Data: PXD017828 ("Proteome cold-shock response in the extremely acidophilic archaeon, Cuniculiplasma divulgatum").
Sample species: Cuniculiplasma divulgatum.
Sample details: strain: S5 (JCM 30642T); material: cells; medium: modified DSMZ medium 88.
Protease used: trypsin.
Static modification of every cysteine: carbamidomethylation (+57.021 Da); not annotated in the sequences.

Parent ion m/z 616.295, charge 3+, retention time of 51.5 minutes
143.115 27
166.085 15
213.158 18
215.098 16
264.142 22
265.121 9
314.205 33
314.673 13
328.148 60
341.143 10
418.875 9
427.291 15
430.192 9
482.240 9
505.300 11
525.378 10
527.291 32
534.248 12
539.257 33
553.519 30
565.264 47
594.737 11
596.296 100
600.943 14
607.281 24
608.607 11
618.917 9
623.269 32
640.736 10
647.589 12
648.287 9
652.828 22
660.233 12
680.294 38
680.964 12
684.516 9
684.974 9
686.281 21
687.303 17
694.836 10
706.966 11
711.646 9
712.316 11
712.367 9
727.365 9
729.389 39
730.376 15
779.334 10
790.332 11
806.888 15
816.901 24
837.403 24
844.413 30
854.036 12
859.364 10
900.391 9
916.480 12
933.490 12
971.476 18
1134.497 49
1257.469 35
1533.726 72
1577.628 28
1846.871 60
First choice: DVVFAEDNIDPEEARK - 0.90
PTMs: none; Chemical formula: C79H123N21O30; Explained intensity: 18%; Bond coverage: 4 of 15; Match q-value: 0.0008; Protein match: Inosine-5'-monophosphate dehydrogenase (guaB, A0A1N5TDJ3); Organism: Cuniculiplasma divulgatum; Neutral mass: 1845.863 Da; Order taken from the database: D1-V2, F4-I9, P11-K16
Ion assignments:
215.10  b2
712.37  y6-NH3
729.39  y6
816.90  y14++
844.41  y7
1533.73  y13
1846.87  precursor